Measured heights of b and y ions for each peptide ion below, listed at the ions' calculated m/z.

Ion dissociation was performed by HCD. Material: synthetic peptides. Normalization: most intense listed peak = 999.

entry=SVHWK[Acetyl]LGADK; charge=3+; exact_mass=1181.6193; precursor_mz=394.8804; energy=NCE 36
idx,peak_mz,INTENSITY,label
1,147.113,519,y1
2,167.092,30,y3²⁺
3,187.108,30,b2
4,262.140,669,y2
5,324.167,999,b3
6,333.177,240,y3
7,390.198,879,y4
8,498.767,60,y8²⁺
9,503.282,280,y5
10,510.246,240,b4
11,673.388,70,y6
12,680.352,120,b5
13,859.467,60,y7

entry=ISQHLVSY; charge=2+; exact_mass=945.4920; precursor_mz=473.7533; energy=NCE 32
idx,peak_mz,INTENSITY,label
1,182.081,999,y1
2,201.123,70,b2
3,269.113,639,y2
4,290.166,20,b5²⁺
5,368.182,10,y3
6,383.216,20,b7²⁺
7,466.241,699,b4
8,579.325,460,b5
9,618.325,70,y5
10,678.393,220,b6
11,746.383,30,y6
12,765.425,80,b7
13,833.415,110,y7

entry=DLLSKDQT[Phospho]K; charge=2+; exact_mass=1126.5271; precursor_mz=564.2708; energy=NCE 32
idx,peak_mz,INTENSITY,label
1,147.113,190,y1
2,229.118,999,b2
3,342.202,200,b3
4,429.234,60,b4
5,450.215,140,y7²⁺
6,557.329,30,b5
7,571.212,100,y4
8,672.356,240,b6
9,699.307,80,y5
10,786.339,380,y6
11,800.415,130,b7
12,899.423,260,y7

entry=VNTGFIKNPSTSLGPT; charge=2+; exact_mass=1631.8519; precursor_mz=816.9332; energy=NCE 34
idx,peak_mz,INTENSITY,label
1,120.066,20,y1
2,214.119,140,b2
3,217.118,999,y2
4,274.140,310,y3
5,315.166,40,b3
6,372.188,30,b4
7,387.224,30,y4
8,519.256,80,b5
9,632.340,40,b6
10,710.378,20,y14²⁺
11,759.388,50,y8
12,760.435,30,b7
13,767.399,10,y15²⁺
14,874.478,90,b8
15,1001.526,40,y10
16,1058.563,10,b10
17,1114.610,20,y11
18,1159.611,10,b11
19,1246.643,20,b12
20,1318.700,10,y13
21,1359.727,20,b13
22,1416.748,20,b14

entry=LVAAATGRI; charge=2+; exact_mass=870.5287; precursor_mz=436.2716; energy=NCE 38
idx,peak_mz,INTENSITY,label
1,213.160,490,b2
2,284.197,120,b3
3,288.203,10,y2
4,345.224,60,y3
5,446.272,140,y4
6,517.309,260,y5
7,588.346,280,y6
8,659.383,999,y7
9,758.452,80,y8

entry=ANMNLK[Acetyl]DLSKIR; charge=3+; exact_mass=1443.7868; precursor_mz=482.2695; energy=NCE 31
idx,peak_mz,INTENSITY,label
1,175.119,230,y1
2,186.087,649,b2
3,252.169,30,y4²⁺
4,288.203,150,y2
5,308.711,30,y5²⁺
6,317.128,30,b3
7,366.224,90,y6²⁺
8,416.298,100,y3
9,451.277,839,y7²⁺
10,503.330,400,y4
11,507.819,739,y8²⁺
12,564.840,909,y9²⁺
13,616.414,410,y5
14,630.361,759,y10²⁺
15,635.845,90,b11²⁺
16,687.382,140,y11²⁺
17,731.441,999,y6
18,901.547,639,y7
19,1014.631,230,y8
20,1128.674,90,y9

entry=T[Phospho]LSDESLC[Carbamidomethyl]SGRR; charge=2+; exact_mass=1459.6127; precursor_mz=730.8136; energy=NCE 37
idx,peak_mz,INTENSITY,label
1,175.119,549,y1
2,418.214,370,y7²⁺
3,475.274,80,y4
4,482.735,999,y8²⁺
5,540.249,80,y9²⁺
6,583.765,200,y10²⁺
7,635.304,70,y5
8,640.307,569,y11²⁺
9,748.388,70,y6
10,835.420,80,y7
11,1166.522,70,y10

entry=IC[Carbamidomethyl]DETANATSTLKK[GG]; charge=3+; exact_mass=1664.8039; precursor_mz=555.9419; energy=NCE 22
idx,peak_mz,INTENSITY,label
1,261.156,100,y1
2,274.122,340,b2
3,345.711,110,y5²⁺
4,389.149,50,b3
5,389.251,150,y2
6,396.235,220,y6²⁺
7,431.753,50,y7²⁺
8,488.775,80,y8²⁺
9,502.335,220,y3
10,574.817,70,y10²⁺
11,603.382,440,y4
12,619.239,80,b5
13,690.276,190,b6
14,690.414,999,y5
15,696.852,300,y12²⁺
16,776.867,430,y13²⁺
17,791.462,629,y6
18,804.319,400,b7
19,862.499,180,y7
20,875.356,250,b8
21,976.542,70,y8

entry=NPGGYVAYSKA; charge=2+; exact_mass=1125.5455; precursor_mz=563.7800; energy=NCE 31
idx,peak_mz,INTENSITY,label
1,212.103,350,b2
2,218.150,190,y2
3,269.124,60,b3
4,305.182,280,y3
5,326.146,60,b4
6,468.245,240,y4
7,489.209,50,b5
8,506.759,999,y10²⁺
9,519.256,20,b10²⁺
10,539.282,470,y5
11,588.278,50,b6
12,638.351,350,y6
13,659.315,70,b7
14,801.414,90,y7
15,822.378,30,b8
16,858.436,190,y8
17,915.457,360,y9
18,1012.510,40,y10